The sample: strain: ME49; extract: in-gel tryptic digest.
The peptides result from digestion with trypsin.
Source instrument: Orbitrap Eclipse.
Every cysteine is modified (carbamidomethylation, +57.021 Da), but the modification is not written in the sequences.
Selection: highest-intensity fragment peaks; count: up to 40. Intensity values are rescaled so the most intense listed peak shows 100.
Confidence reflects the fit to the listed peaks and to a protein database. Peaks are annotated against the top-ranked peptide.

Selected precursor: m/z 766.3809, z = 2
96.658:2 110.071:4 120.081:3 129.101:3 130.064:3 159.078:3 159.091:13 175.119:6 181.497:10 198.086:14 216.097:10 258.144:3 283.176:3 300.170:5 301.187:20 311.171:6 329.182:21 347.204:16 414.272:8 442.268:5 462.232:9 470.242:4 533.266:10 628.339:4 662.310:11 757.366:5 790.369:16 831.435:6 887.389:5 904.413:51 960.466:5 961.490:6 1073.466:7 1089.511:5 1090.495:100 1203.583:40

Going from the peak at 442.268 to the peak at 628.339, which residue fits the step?
The distance between the peaks is 186.071, which fits the residue mass of tryptophan (W), 186.079.

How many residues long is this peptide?
It has 14 residues.

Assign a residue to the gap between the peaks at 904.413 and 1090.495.
The gap amounts to 186.082; the matching residue is tryptophan (W) at residue mass 186.079.

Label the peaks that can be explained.
y9 at 1090.50; y8 at 904.41; y10 at 1203.58; b4 at 329.18; a4 at 301.19; y7 at 790.37; y3 at 347.20; b3-H2O at 198.09; immonium W at 159.09; y6 at 662.31; y5 at 533.27; b3 at 216.10; y4 at 462.23; a5 at 414.27; y9-NH3 at 1073.47; b4-H2O at 311.17; y1 at 175.12; b5 at 442.27; p-H2O++ at 757.37; y8-NH3 at 887.39; int. LW at 300.17; b6 at 628.34; int. SGL at 258.14; b2 at 159.08

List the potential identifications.
#1 ASGLLWNQEADTAR [very strong, 99%]